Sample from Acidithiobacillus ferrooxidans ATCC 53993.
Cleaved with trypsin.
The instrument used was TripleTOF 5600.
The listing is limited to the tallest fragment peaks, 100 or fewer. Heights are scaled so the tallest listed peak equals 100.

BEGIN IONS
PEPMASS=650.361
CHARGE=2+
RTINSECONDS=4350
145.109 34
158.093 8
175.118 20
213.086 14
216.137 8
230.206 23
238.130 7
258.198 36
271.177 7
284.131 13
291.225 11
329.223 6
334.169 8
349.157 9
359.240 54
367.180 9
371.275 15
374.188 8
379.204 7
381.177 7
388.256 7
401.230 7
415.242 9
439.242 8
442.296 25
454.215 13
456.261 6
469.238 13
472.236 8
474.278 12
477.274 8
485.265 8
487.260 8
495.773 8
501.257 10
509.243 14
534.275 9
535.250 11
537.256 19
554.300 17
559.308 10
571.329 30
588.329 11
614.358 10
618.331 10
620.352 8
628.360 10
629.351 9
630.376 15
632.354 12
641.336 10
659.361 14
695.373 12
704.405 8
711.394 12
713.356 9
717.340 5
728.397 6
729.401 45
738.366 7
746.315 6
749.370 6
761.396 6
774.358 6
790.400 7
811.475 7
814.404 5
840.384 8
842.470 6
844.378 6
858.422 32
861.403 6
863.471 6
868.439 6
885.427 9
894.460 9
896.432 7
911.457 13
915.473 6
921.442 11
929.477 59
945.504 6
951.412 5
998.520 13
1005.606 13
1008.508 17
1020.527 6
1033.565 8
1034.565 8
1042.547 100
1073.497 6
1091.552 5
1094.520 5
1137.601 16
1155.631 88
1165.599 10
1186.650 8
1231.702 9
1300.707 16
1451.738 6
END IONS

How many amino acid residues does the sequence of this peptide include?
11 amino acid residues.

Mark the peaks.
y(1) +R	175.118
y(3) +AL	359.240
y(5) +PD	571.329
y(7) +GT	729.401
y(8) +E	858.422
y(9) +A	929.477
y(10) +I	1042.547
b(1) +(itraq4)-I	258.198
b(2) +I	371.275
y(1)-NH3	158.093
y(2)-NH3	271.177
y(4)-H2O	456.261
y(5)-NH3	554.300
y(9)-H2O	911.457
tag ion	145.109

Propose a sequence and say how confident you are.
- (itraq4)-IIAEGTPDALR | 99%